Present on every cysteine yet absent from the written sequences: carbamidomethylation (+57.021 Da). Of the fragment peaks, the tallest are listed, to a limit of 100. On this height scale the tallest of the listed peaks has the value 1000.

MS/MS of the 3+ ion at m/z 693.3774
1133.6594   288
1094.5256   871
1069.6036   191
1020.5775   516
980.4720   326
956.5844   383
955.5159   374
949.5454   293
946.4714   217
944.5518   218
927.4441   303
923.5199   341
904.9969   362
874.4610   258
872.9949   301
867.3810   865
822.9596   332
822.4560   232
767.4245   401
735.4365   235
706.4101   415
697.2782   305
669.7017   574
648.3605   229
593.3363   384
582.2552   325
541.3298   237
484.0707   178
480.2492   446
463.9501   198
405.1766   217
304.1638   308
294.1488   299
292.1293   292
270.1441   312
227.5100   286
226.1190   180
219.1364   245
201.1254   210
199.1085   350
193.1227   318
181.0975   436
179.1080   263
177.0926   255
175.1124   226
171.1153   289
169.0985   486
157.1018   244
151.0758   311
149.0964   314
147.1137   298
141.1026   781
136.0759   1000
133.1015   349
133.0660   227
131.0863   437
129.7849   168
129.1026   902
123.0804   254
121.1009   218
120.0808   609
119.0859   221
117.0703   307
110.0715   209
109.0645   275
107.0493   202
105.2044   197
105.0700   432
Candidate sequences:
  APTFQESALIADKLLSVM[Oxidation]K (confidence 0.99)
Elemental formula: C93H156N22O29S
Matched intensity: 43%
Bond coverage: 12 of 18
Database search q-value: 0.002
Taxon: Saccharomyces cerevisiae
Neutral mass: 2077.110 Da
Peak identities: 120.08 (F immonium); 129.10 (y1-H2O); 141.10 (a2); 147.11 (y1); 169.10 (b2); 270.14 (b3); 294.15 (y2); 405.18 (internal FQE); 480.25 (y4); 593.34 (y5); 669.70 (y18+++); 706.41 (y6); 735.44 (y14-CH4SO++); 767.42 (y14++); 822.46 (y15-H2O++); 822.96 (y15-NH3++); 872.99 (y16-CH4SO++); 905.00 (y16++); 923.52 (y17-CH4SO++); 927.44 (b9-H2O); 949.55 (y8); 955.52 (y17++); 956.58 (y9-CH4SO); 1020.58 (y9); 1133.66 (y10)

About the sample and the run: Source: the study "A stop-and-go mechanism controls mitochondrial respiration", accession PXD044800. Organism(s): Saccharomyces cerevisiae. The study asks how assembly of respiratory complex IV and ATP synthase (complex V) is coordinated in yeast mitochondria, identifying the protein Mra1 as a brake on complex IV assembly. Mitochondria from wild-type and knockout yeast were analysed by complexome profiling (blue-native gel slices) and by differential label-free proteomics of triplicate mitochondrial preparations. Sample details: material: mitochondria. Proteins were proteolysed with trypsin. The data come from Orbitrap Exploris 480.